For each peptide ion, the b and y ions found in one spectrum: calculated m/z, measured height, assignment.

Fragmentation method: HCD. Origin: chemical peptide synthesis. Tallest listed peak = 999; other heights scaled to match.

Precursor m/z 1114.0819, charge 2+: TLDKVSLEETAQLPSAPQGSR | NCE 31
    175.119=50 [y(1)]
    215.139=70 [b(2)]
    262.151=10 [y(2)]
    319.172=40 [y(3)]
    330.166=100 [b(3)]
    447.231=20 [y(4)]
    458.261=120 [b(4)]
    544.284=350 [y(5)]
    557.329=390 [b(5)]
    615.321=70 [y(6)]
    644.361=100 [b(6)]
    702.353=60 [y(7)]
    757.445=80 [b(7)]
    799.406=999 [y(8)]
    886.488=60 [b(8)]
    912.490=240 [y(9)]
    949.503=40 [y(18)²⁺]
    1007.016=30 [y(19)²⁺]
    1015.531=50 [b(9)]
    1040.548=150 [y(10)]
    1111.585=190 [y(11)]
    1116.578=50 [b(10)]
    1187.615=40 [b(11)]
    1212.633=210 [y(12)]
    1315.674=70 [b(12)]
    1341.676=210 [y(13)]
    1428.758=100 [b(13)]
    1470.718=240 [y(14)]
    1583.802=110 [y(15)]
    1670.834=380 [y(16)]
    1683.880=20 [b(16)]
    1769.903=110 [y(17)]

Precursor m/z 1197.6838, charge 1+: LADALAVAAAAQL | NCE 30
    185.128=150 [b(2)]
    260.160=120 [y(2)]
    300.155=390 [b(3)]
    331.198=60 [y(3)]
    371.193=859 [b(4)]
    484.277=460 [b(5)]
    555.314=999 [b(6)]
    654.382=609 [b(7)]
    725.419=679 [b(8)]
    796.456=609 [b(9)]
    867.493=240 [b(10)]
    938.531=60 [b(11)]

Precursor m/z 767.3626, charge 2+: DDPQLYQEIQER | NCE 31
    175.119=90 [y(1)]
    231.061=20 [b(2)]
    304.162=90 [y(2)]
    328.114=30 [b(3)]
    432.220=150 [y(3)]
    456.173=220 [b(4)]
    545.304=150 [y(4)]
    569.257=170 [b(5)]
    652.336=460 [y(10)²⁺]
    674.347=210 [y(5)]
    732.320=60 [b(6)]
    802.405=410 [y(6)]
    965.469=999 [y(7)]
    989.421=20 [b(8)]
    1078.553=559 [y(8)]
    1206.611=110 [y(9)]
    1303.664=30 [y(10)]

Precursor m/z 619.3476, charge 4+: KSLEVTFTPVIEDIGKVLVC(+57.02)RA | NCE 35
    216.134=10 [b(2)]
    246.156=20 [y(2)]
    329.218=20 [b(3)]
    329.692=30 [b(6)²⁺]
    359.207=10 [y(6)²⁺]
    406.187=120 [y(3)]
    423.255=20 [y(7)²⁺]
    451.766=70 [y(8)²⁺]
    453.750=100 [b(8)²⁺]
    458.261=70 [b(4)]
    502.277=20 [b(9)²⁺]
    505.255=210 [y(4)]
    508.308=160 [y(9)²⁺]
    523.632=420 [y(14)³⁺]
    557.329=180 [b(5)]
    565.821=130 [y(10)²⁺]
    618.339=290 [y(5)]
    619.684=20 [b(17)³⁺]
    630.342=290 [y(11)²⁺]
    658.377=260 [b(6)]
    686.884=699 [y(12)²⁺]
    717.408=220 [y(6)]
    736.419=250 [y(13)²⁺]
    784.945=999 [y(14)²⁺]
    805.445=310 [b(7)]
    835.469=70 [y(15)²⁺]
    845.503=50 [y(7)]
    902.524=190 [y(8)]
    906.493=160 [b(8)]
    909.003=10 [y(16)²⁺]
    1015.608=50 [y(9)]
    1102.614=30 [b(10)]
    1130.635=50 [y(10)]
    1259.678=40 [y(11)]
    1372.762=10 [y(12)]

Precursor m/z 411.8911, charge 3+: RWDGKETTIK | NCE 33
    147.113=559 [y(1)]
    260.197=180 [y(2)]
    343.188=90 [b(2)]
    360.219=80 [y(6)²⁺]
    361.245=100 [y(3)]
    386.690=120 [b(6)²⁺]
    388.729=150 [y(7)²⁺]
    437.214=70 [b(7)²⁺]
    458.215=999 [b(3)]
    462.292=200 [y(4)]
    487.738=50 [b(8)²⁺]
    515.236=470 [b(4)]
    591.335=340 [y(5)]
    643.331=200 [b(5)]
    719.430=20 [y(6)]
    772.374=70 [b(6)]
    873.421=20 [b(7)]
    974.469=20 [b(8)]

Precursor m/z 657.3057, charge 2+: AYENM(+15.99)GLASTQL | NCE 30
    132.102=878 [y(1)]
    235.108=818 [b(2)]
    260.160=999 [y(2)]
    361.208=424 [y(3)]
    364.150=242 [b(3)]
    448.240=182 [y(4)]
    478.193=121 [b(4)]
    519.277=182 [y(5)]
    625.229=363 [b(5)]
    682.250=424 [b(6)]
    689.383=61 [y(7)]
    795.334=696 [b(7)]
    866.371=605 [b(8)]
    953.403=121 [b(9)]

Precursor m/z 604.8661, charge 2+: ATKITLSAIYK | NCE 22
    147.113=110 [y(1)]
    173.092=80 [b(2)]
    301.187=260 [b(3)]
    310.176=160 [y(2)]
    414.271=440 [b(4)]
    423.260=40 [y(3)]
    494.297=50 [y(4)]
    515.319=140 [b(5)]
    518.824=999 [y(9)²⁺]
    569.348=180 [y(10)²⁺]
    581.329=160 [y(5)]
    628.403=90 [b(6)]
    694.413=170 [y(6)]
    715.435=40 [b(7)]
    786.472=50 [b(8)]
    795.461=869 [y(7)]
    899.556=130 [b(9)]
    908.545=769 [y(8)]
    1036.640=130 [y(9)]
    1062.619=50 [b(10)]

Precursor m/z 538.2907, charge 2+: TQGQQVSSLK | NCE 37
    147.113=300 [y(1)]
    230.114=669 [b(2)]
    260.197=150 [y(2)]
    287.135=110 [b(3)]
    347.229=290 [y(3)]
    415.194=30 [b(4)]
    434.261=819 [y(4)]
    533.329=370 [y(5)]
    543.252=20 [b(5)]
    661.388=240 [y(6)]
    789.446=80 [y(7)]
    846.468=999 [y(8)]
    974.527=20 [y(9)]

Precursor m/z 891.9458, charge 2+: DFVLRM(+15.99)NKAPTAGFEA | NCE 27
    263.103=30 [b(2)]
    362.171=40 [b(3)]
    446.232=20 [y(9)²⁺]
    494.225=10 [y(5)]
    546.287=20 [b(9)²⁺]
    631.356=30 [b(5)]
    645.337=20 [b(11)²⁺]
    680.856=40 [b(12)²⁺]
    692.325=170 [y(7)]
    709.366=20 [b(13)²⁺]
    760.898=10 [y(14)²⁺]
    763.362=50 [y(8)]
    782.901=70 [b(14)²⁺]
    834.432=60 [y(15)²⁺]
    847.422=120 [b(15)²⁺]
    892.435=999 [b(7)]
    1020.530=40 [b(8)]
    1091.567=120 [b(9)]

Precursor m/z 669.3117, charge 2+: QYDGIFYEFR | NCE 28
    175.119=40 [y(1)]
    292.129=60 [b(2)]
    322.187=210 [y(2)]
    407.156=20 [b(3)]
    451.230=140 [y(3)]
    464.178=20 [b(4)]
    577.262=20 [b(5)]
    614.293=350 [y(4)]
    761.362=999 [y(5)]
    874.446=80 [y(6)]
    931.467=240 [y(7)]
    1046.494=460 [y(8)]
    1209.557=60 [y(9)]